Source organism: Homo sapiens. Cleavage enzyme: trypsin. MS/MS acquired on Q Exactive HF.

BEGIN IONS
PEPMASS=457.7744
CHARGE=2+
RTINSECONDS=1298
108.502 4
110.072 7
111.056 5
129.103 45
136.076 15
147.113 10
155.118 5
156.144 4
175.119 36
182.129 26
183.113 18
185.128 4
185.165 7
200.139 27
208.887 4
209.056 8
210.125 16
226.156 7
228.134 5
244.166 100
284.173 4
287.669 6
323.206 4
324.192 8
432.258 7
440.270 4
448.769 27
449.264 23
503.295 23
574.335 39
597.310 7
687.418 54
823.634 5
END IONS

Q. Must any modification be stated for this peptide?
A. No modification to report.

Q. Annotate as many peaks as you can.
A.
| m/z | ion |
|---|---|
| 175.119 | y1 |
| 432.258 | y3 |
| 503.295 | y4 |
| 574.335 | y5 |
| 287.669 | y5^2+ |
| 687.418 | y6 |
| 228.134 | b2 |
| 210.125 | b2-H2O |
| 323.206 | b3-H2O |
| 324.192 | b3-NH3 |
| 200.139 | a2 |
| 448.769 | precursor-H2O^2+ |
| 449.264 | precursor-NH3^2+ |
| 185.128 | internal LA |

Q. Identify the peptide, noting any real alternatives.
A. QVLAAKER (secure, 99%)

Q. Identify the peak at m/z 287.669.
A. The peak at m/z 287.669 is assigned to y5^2+, which represents the last 5 residues (AAKER), charge 2+.